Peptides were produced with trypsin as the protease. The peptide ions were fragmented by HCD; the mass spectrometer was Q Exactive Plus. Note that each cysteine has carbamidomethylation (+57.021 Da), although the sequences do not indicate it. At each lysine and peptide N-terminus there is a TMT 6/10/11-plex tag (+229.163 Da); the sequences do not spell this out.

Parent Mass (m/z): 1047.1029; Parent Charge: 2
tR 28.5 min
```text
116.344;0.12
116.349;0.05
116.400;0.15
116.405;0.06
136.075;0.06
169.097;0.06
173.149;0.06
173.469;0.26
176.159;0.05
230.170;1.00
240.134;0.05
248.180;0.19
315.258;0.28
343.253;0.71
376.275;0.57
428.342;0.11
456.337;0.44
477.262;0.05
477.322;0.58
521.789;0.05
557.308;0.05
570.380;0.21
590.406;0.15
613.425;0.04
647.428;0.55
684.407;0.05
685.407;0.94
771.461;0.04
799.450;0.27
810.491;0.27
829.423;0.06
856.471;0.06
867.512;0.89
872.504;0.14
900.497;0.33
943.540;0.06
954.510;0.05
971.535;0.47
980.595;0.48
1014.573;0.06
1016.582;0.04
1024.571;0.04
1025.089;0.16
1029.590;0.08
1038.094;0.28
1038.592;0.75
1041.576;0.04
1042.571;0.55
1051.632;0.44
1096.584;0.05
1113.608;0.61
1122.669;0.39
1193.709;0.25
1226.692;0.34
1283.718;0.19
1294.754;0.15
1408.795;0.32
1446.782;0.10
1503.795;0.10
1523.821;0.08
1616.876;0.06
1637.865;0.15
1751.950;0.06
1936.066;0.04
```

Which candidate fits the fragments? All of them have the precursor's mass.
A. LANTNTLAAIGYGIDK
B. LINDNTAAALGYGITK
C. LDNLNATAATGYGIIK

Best fit: B

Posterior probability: 99%
Matched peaks:
* 136.075 = Imm-Y
* 230.170 = whole tag
* 315.258 = a1
* 343.253 = b1
* 376.275 = y1
* 428.342 = a2
* 456.337 = b2
* 477.322 = y2
* 570.380 = b3
* 590.406 = y3
* 647.428 = y4
* 685.407 = b4
* 799.450 = b5
* 810.491 = y5
* 867.512 = y6
* 872.504 = a6
* 900.497 = b6
* 943.540 = a7
* 954.510 = b7-NH3
* 971.535 = b7
* 980.595 = y7
* 1014.573 = a8
* 1038.094 = precursor-H2O++
* 1038.592 = precursor-NH3++
* 1042.571 = b8
* 1051.632 = y8
* 1096.584 = b9-NH3
* 1113.608 = b9
* 1122.669 = y9
* 1193.709 = y10
* 1226.692 = b10
* 1283.718 = b11
* 1294.754 = y11
* 1408.795 = y12
* 1446.782 = b12
* 1503.795 = b13
* 1523.821 = y13
* 1616.876 = b14
* 1637.865 = y14